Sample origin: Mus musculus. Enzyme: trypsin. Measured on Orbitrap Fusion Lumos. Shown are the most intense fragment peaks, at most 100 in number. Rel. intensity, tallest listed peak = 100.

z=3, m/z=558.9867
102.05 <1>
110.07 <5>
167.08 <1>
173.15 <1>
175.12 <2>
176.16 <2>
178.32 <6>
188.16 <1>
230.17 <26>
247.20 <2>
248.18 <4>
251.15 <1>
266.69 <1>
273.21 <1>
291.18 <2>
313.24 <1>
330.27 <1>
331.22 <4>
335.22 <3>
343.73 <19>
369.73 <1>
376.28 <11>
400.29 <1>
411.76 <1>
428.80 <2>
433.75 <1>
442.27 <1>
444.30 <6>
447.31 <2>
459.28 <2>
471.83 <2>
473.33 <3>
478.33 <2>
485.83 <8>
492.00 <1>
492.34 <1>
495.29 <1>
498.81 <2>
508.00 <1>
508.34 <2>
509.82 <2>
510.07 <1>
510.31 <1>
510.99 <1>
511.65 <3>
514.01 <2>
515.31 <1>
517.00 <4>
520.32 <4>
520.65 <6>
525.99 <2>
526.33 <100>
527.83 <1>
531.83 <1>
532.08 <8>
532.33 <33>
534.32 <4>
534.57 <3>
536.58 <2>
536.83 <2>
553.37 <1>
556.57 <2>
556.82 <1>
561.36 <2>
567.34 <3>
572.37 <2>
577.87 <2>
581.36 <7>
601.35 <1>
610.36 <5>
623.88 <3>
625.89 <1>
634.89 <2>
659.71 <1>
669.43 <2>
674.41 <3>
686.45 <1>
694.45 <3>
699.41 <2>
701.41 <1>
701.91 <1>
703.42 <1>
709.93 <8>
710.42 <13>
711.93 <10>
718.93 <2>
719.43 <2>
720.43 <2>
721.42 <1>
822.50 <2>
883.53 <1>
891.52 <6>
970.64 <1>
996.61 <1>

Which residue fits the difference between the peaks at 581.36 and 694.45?
Gap 113.09: leucine or isoleucine (L/I), residue mass 113.08.

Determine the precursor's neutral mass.
1673.938 Da, where the mass equals 3 times (m/z − 1.00728).

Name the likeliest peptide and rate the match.
(tmt)-TIHLQS(ph)PGRK(tmt)
Probability correct: 0.99

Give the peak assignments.
110.07 [imm. H]; 230.17 [intact tag]; 251.15 [int(IH)]; 266.69 [y2^2]; 291.18 [b3^2]; 331.22 [b1]; 335.22 [y4-NH3^2]; 343.73 [y4^2]; 376.28 [y1]; 411.76 [b5^2]; 442.27 [y6-H3PO4^2]; 444.30 [b2]; 498.81 [y7-H3PO4^2]; 526.33 [precursor-H3PO4^3]; 553.37 [a3]; 567.34 [y8-H3PO4^2]; 572.37 [y3-NH3]; 581.36 [b3]; 601.35 [b9-H3PO4^2]; 623.88 [y9-H3PO4^2]; 669.43 [y4-NH3]; 686.45 [y4]; 694.45 [b4]; 822.50 [b5]; 883.53 [y6-H3PO4]; 891.52 [b6-H3PO4]; 996.61 [y7-H3PO4]

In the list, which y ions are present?
y1, y2 and y4.

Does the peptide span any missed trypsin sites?
Missed cleavage count: 1; located after R9.

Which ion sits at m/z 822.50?
The m/z 822.50 peak is b5, meaning the first 5 residues (TIHLQ), charge 1+.

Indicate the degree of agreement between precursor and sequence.
Using the theoretical m/z of 558.9867, one obtains an error of -0.1 ppm.